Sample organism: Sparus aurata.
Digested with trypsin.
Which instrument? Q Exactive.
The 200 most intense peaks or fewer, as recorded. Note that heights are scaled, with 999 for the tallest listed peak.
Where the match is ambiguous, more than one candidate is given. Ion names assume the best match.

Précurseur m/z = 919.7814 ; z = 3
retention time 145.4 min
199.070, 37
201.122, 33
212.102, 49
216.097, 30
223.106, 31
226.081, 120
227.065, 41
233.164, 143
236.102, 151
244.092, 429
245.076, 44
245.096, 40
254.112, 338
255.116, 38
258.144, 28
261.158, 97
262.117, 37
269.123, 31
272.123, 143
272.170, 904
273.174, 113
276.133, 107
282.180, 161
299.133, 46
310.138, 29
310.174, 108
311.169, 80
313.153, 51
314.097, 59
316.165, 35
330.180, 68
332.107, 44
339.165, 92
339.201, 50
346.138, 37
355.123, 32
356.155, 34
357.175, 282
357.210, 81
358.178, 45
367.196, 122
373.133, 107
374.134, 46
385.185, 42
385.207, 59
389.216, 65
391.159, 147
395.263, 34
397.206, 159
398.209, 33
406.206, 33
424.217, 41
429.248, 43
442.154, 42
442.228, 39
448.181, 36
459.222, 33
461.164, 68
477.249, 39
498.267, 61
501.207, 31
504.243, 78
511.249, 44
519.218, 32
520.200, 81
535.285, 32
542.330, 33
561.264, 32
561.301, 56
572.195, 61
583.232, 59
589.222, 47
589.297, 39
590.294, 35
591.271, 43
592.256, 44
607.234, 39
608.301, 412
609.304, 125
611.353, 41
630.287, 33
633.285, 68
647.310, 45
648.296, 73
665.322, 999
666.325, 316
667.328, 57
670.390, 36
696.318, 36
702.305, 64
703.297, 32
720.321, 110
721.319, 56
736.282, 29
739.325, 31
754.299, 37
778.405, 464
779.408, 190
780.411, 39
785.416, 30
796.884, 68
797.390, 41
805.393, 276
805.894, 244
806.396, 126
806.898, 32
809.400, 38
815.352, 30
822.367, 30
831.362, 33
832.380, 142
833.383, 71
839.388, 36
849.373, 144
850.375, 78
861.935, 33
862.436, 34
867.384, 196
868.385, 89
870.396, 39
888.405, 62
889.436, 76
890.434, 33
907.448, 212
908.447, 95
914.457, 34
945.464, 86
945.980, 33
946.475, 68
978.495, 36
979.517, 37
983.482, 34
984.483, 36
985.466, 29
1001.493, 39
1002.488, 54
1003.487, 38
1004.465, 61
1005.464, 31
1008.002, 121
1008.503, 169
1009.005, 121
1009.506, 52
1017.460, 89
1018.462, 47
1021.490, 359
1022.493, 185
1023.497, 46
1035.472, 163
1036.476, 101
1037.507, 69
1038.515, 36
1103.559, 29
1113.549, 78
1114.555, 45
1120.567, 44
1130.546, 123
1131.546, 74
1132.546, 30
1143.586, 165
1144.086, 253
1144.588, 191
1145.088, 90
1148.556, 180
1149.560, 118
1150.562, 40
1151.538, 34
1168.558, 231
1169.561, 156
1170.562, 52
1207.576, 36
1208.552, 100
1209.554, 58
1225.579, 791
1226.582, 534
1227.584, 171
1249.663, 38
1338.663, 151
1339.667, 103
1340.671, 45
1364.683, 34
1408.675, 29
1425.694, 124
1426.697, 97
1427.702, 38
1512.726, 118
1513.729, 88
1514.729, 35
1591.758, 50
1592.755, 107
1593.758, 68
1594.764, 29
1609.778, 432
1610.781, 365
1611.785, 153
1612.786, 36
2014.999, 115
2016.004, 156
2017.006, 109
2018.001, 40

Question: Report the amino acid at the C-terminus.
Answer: Lysine (K)

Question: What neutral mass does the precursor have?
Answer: Multiplying (m/z − 1.00728) by 3 gives a neutral mass of 2756.322 Da.

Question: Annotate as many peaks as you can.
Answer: internal-SL = 201.122; internal-PN = 212.102; internal-QD-CO = 216.097; internal-DE-H2O = 227.065; a2 = 233.164; internal-QD = 244.092; internal-DE = 245.076; internal-QD iso1 = 245.096; internal-PSS-H2O = 254.112; internal-PSS-H2O iso1 = 255.116; internal-SLG = 258.144; b2 = 261.158; internal-FN = 262.117; internal-GPN = 269.123; internal-PSS = 272.123; internal-FQ = 276.133; internal-PAL = 282.180; internal-PNS = 299.133; y2 = 310.174; internal-DES-H2O = 314.097; internal-FPA = 316.165; internal-DES = 332.107; internal-NEL-H2O = 339.165; internal-QDE-H2O = 355.123; internal-GPNS = 356.155; internal-NEL = 357.175; internal-NEL iso1 = 358.178; internal-QDE = 373.133; internal-QDE iso1 = 374.134; internal-LPSS = 385.207; b3 = 389.216; internal-FQD = 391.159; y3 = 397.206; y3 iso1 = 398.209; internal-FPAL = 429.248; internal-PSSLG = 442.228; internal-GFNE = 448.181; b4 = 504.243; y4 = 511.249; internal-FQDE = 520.200; internal-PSSLGF = 589.297; y5-NH3 = 591.271; y5 = 608.301; y5 iso1 = 609.304; b5 = 633.285; y6-H2O = 647.310; y6-NH3 = 648.296; y6 = 665.322; y6 iso1 = 666.325; y6 iso2 = 667.328; b6-H2O = 702.305; b6 = 720.321; b6 iso1 = 721.319; y7 = 778.405; y7 iso1 = 779.408; y7 iso2 = 780.411; y15-NH3 2+ = 796.884; y15-NH3 2+ iso1 = 797.390; y15 2+ = 805.393; y15 2+ iso1 = 805.894; y15 2+ iso2 = 806.396; y15 2+ iso3 = 806.898; a7 = 839.388; b7-H2O = 849.373; b7-H2O iso1 = 850.375; y16 2+ = 861.935; y16 2+ iso1 = 862.436; b7 = 867.384; b7 iso1 = 868.385; y8-H2O = 889.436; y8-H2O iso1 = 890.434; y8 = 907.448; y8 iso1 = 908.447; y18 2+ = 945.980; y18 2+ iso1 = 946.475; y9-NH3 = 1004.465; y9-NH3 iso1 = 1005.464; b9-H2O = 1017.460; b9-H2O iso1 = 1018.462; y9 = 1021.490; y9 iso1 = 1022.493; y9 iso2 = 1023.497; b9 = 1035.472; b9 iso1 = 1036.476; a10 = 1120.567; b10-H2O = 1130.546; b10-H2O iso1 = 1131.546; b10-H2O iso2 = 1132.546; b10 = 1148.556; b10 iso1 = 1149.560; b10 iso2 = 1150.562; y10-NH3 = 1151.538; y10 = 1168.558; y10 iso1 = 1169.561; y10 iso2 = 1170.562; y11-H2O = 1207.576; y11-NH3 = 1208.552; y11-NH3 iso1 = 1209.554; y11 = 1225.579; y11 iso1 = 1226.582; y11 iso2 = 1227.584; y12 = 1338.663; y12 iso1 = 1339.667; y12 iso2 = 1340.671; y13-NH3 = 1408.675; y13 = 1425.694; y13 iso1 = 1426.697; y13 iso2 = 1427.702; y14 = 1512.726; y14 iso1 = 1513.729; y14 iso2 = 1514.729; y15-H2O = 1591.758; y15-NH3 = 1592.755; y15-NH3 iso1 = 1593.758; y15-NH3 iso2 = 1594.764; y15 = 1609.778; y15 iso1 = 1610.781; y15 iso2 = 1611.785; y15 iso3 = 1612.786

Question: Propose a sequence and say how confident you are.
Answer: LFQDESFPALPSSLGFNELGPNSYK
Conf.: very strong

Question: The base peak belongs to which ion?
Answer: m/z 665.322 represents y6, namely the last 6 residues (GPNSYK), charge 1+.

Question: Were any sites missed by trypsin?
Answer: Missed sites: 0.

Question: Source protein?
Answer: Calpain-2 catalytic subunit (CAPN2, A0A671TFU1), residues 45 to 69 (shared; other genes: 1).

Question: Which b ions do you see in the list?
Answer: b2, b3, b4, b5, b6, b7, b9 and b10.